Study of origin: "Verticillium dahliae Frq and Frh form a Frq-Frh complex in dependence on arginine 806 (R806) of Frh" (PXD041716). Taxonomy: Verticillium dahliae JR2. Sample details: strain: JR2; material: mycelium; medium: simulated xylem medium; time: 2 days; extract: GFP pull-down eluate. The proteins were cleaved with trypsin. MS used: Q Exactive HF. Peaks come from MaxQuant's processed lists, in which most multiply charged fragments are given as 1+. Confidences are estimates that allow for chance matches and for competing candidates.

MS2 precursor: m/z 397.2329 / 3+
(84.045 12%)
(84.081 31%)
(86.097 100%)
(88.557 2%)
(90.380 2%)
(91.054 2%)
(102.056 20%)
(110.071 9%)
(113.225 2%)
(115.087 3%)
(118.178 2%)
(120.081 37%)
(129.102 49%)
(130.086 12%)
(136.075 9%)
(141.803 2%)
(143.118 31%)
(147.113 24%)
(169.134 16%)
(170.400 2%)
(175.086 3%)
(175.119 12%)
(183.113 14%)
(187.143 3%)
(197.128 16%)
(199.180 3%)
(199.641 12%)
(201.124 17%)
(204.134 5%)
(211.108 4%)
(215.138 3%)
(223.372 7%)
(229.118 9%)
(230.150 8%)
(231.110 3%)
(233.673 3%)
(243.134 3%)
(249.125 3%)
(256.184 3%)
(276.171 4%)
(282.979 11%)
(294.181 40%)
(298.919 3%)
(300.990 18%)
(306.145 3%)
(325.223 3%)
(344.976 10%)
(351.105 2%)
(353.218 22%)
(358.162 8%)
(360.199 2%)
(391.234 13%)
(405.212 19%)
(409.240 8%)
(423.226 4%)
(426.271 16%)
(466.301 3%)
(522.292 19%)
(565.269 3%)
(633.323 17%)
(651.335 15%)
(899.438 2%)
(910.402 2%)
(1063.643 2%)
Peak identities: 147.113 is y1 +K | 294.181 is y2 +F | 423.226 is y3 +E | 522.292 is y4 +V | 651.335 is y5 +E | 230.150 is b2 +TK | 426.271 is b4 +PV | 129.102 is y1-H2O | 130.086 is y1-NH3 | 276.171 is y2-H2O | 405.212 is y3-H2O | 633.323 is y5-H2O | 409.240 is b4-NH3 | 169.134 is internal PV-CO | 197.128 is internal PV | 201.124 is internal EV-CO | 211.108 is internal EV-H2O | 215.138 is internal IE-CO | 229.118 is internal EV | 243.134 is internal IE | 325.223 is internal KPV | 358.162 is internal EVE | 84.045 is imm E-H2O | 84.081 is imm K-NH3 | 86.097 is imm L/I | 102.056 is imm E | 120.081 is imm F
Likeliest peptide: TKPVIEVEFK
Assignment confidence: high
Mods: none
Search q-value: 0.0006
Precursor neutral mass: 1188.677 Da
Order not fixed by the main ion series: T1-K2, P3-V4